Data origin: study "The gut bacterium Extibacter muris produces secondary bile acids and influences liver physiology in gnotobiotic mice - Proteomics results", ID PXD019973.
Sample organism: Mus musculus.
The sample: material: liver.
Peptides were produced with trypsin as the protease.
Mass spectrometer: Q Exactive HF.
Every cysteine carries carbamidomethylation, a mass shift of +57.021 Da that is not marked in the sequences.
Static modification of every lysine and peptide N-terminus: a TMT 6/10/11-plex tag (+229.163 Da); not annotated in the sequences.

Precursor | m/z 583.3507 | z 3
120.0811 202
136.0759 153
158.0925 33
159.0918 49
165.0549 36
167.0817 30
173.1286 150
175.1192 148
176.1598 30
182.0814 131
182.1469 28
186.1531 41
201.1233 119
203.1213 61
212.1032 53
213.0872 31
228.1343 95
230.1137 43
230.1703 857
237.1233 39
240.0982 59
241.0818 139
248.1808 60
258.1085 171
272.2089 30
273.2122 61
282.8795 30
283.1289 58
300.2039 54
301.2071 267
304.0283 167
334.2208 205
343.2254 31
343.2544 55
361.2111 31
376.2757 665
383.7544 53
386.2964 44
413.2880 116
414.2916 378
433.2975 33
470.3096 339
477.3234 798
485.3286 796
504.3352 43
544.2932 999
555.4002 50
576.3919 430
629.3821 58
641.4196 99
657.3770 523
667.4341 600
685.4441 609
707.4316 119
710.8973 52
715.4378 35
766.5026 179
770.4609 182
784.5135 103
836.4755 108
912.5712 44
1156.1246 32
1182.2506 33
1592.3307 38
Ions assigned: 376.2757 (y1 +K); 477.3234 (y2 +T); 576.3919 (y3 +V); 707.4316 (y4 +M); 836.4755 (y5 +E); 301.2071 (b1 +A); 414.2916 (b2 +I); 485.3286 (b3 +A); 685.4441 (b5 +VT); 784.5135 (b6 +V); 912.5712 (b7 +Q); 667.4341 (b5-H2O); 766.5026 (b6-H2O); 273.2122 (a1); 386.2964 (a2); 173.1286 (internal-VT-CO); 201.1233 (internal-VT); 228.1343 (internal-VQ); 230.1137 (internal-QE-CO); 240.0982 (internal-QE-H2O); 258.1085 (internal-QE); 230.1703 (intact tag)
Interpretation: AIAVTVQEMVTK [confident, 99%]
Formula: C72[13C]8H140N16[15N]2O22S
Monoisotopic mass: 1747.0319 Da
Mass error: -1.0 ppm
Protein match: Talin-1 (Tln1, P26039)
Position in protein: 1863-1874
Measured neutral mass: 1747.030 Da
Order not fixed by the main ion series: V4-T5